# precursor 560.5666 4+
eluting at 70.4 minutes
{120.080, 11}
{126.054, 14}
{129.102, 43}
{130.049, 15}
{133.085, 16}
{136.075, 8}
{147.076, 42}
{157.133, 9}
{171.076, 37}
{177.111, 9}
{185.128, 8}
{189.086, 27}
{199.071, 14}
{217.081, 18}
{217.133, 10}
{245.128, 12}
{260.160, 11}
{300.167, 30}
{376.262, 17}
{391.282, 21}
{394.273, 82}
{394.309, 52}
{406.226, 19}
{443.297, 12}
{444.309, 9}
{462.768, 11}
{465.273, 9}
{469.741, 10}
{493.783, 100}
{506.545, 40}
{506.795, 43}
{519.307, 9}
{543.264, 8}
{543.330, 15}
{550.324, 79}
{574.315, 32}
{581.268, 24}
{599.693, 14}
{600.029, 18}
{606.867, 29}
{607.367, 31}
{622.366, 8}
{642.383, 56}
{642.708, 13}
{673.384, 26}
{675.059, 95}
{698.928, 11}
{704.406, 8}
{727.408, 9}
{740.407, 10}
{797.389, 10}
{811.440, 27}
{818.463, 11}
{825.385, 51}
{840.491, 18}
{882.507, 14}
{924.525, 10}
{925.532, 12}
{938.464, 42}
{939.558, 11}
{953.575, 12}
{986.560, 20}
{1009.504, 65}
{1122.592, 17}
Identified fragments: {"y1 +Q": 147.076, "y2 +I": 260.160, "y5 +ADK": 574.315, "y6 +V": 673.384, "y9++ +GAK": 465.273, "y10 +G": 986.560, "y10++": 493.783, "y11++ +L": 550.324, "y12++ +I": 606.867, "y13++ +A": 642.383, "y14++ +L": 698.928, "y17+++ +RPF": 599.693, "y18+++ +E": 642.708, "y19+++ +P": 675.059, "y19++++": 506.545, "b2 +ES": 217.081, "y1-NH3": 130.049, "b2-H2O": 199.071, "b5-H2O": 581.268, "b7-H2O": 825.385, "b8-H2O": 938.464, "b8-H2O++": 469.741, "b9-H2O": 1009.504, "b10-H2O": 1122.592, "a2": 189.086, "internal-LA-CO": 157.133, "internal-LA": 185.128, "internal-PF-CO": 217.133, "internal-PF": 245.128, "internal-PERPFL": 740.407, "imm(F)": 120.080, "y19++++ M+1": 506.795, "y17+++ M+1": 600.029, "y12++ M+1": 607.367}
Candidates, best first: {"ESPERPFLAILGGAKVADKIQ": "99%"}
Chemical formula: C101H167N27O30; Theoretical neutral mass: 2238.2372 Da; Mass error: +0.0 ppm; Matched intensity: 64%; Bonds covered: 13 of 20; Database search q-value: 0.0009

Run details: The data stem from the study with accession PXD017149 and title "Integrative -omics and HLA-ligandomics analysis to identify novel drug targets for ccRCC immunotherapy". Biological source: Homo sapiens. Sample details: material: tumor tissue; clinical group: clear cell renal cell carcinoma; extract: HLA class II peptides (Tü39 and L243 immunoprecipitation). No protease step here; the peptides were measured undigested. Recorded with HCD fragmentation (instrument: LTQ Orbitrap).